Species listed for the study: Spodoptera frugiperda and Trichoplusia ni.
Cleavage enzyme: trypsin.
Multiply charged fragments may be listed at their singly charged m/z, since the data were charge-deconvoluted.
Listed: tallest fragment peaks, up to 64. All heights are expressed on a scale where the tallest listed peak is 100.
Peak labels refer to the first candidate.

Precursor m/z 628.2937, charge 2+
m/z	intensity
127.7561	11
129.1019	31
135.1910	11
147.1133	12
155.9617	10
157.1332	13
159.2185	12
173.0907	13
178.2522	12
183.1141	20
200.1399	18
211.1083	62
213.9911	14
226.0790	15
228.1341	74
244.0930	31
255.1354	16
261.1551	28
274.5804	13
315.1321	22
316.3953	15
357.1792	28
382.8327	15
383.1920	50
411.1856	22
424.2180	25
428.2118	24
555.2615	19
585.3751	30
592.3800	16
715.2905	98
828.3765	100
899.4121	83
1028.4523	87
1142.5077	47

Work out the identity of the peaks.
147.1133 [y1 +K], 261.1551 [y2 +N], 424.2180 [y3 +Y], 555.2615 [y4 +M], 715.2905 [y5 +C[Carbamidomethyl]], 828.3765 [y6 +L], 899.4121 [y7 +A], 1028.4523 [y8 +E], 1142.5077 [y9 +N], 228.1341 [b2 +LN], 357.1792 [b3 +E], 428.2118 [b4 +A], 129.1019 [y1-H2O], 211.1083 [b2-NH3], 411.1856 [b4-NH3], 200.1399 [a2], 244.0930 [internal NE], 315.1321 [internal NEA]

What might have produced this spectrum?
LNEALC[Carbamidomethyl]MYNK
Reliability: 99%
Next best: none found